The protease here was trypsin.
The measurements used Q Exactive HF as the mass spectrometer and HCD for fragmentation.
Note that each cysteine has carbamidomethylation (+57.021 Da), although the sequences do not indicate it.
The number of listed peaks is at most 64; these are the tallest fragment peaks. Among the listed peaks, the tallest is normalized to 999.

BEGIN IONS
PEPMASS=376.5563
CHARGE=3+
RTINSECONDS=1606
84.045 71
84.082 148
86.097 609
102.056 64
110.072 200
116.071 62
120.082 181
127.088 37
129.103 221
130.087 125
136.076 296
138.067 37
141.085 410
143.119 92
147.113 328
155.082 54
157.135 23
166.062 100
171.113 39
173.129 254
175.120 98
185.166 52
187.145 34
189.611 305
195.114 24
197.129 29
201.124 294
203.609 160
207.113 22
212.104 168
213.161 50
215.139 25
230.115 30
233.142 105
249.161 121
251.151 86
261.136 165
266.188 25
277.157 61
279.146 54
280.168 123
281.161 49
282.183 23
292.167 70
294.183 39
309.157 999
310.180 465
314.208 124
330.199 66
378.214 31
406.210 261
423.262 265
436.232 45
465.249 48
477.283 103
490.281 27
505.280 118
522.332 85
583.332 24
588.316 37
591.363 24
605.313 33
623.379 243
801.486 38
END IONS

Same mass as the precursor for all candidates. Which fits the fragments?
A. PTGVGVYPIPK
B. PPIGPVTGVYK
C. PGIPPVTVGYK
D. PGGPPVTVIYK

PGGPPVTVIYK, labeled D.

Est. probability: 0.99
Marked peaks: 147.113 y1+, 310.180 y2+, 423.262 y3+, 522.332 y4+, 623.379 y5+, 155.082 b2+, 212.104 b3+, 309.157 b4+, 406.210 b5+, 505.280 b6+, 129.103 y1-H2O+, 130.087 y1-NH3+, 292.167 y2-H2O+, 801.486 y7-H2O+, 588.316 b7-H2O+, 127.088 a2+, 281.161 a4+, 378.214 a5+, 477.283 a6+, 173.129 VT-CO internal, 185.166 VI-CO internal, 195.114 PP internal, 197.129 PV internal, 201.124 VT internal, 213.161 VI internal, 249.161 IY-CO internal, 277.157 IY internal, 294.183 PPV internal, 314.208 TVI internal, 84.082 imm K-NH3, 86.097 imm L/I, 136.076 imm Y